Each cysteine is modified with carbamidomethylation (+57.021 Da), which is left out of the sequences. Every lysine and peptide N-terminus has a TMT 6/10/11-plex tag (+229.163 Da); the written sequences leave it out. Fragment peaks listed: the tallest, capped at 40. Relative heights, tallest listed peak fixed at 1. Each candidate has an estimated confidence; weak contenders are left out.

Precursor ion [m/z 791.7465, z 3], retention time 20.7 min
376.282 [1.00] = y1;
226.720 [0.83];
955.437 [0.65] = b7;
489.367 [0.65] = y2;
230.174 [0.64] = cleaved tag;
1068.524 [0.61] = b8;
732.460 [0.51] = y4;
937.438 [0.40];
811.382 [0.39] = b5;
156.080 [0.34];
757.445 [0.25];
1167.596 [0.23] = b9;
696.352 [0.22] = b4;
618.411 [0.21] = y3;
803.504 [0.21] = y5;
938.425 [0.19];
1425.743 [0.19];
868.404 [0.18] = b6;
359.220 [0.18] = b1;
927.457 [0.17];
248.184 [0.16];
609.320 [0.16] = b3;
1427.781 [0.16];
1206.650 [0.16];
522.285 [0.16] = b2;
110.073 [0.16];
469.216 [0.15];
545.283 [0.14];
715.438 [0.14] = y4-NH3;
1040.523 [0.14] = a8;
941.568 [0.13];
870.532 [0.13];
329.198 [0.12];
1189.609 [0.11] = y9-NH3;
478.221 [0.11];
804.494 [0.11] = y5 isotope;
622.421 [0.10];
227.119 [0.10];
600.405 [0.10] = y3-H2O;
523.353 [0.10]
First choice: EYSSN[Deamidated]GSLVSDSNANEIK
Confidence: 0.99
Also possible: none in contention
Error: +18.0 ppm; Intensity explained: 62%; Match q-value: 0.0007

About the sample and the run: Biological source: Arabidopsis thaliana. The peptides result from digestion with trypsin. Fragmentation: HCD; instrument: Q Exactive.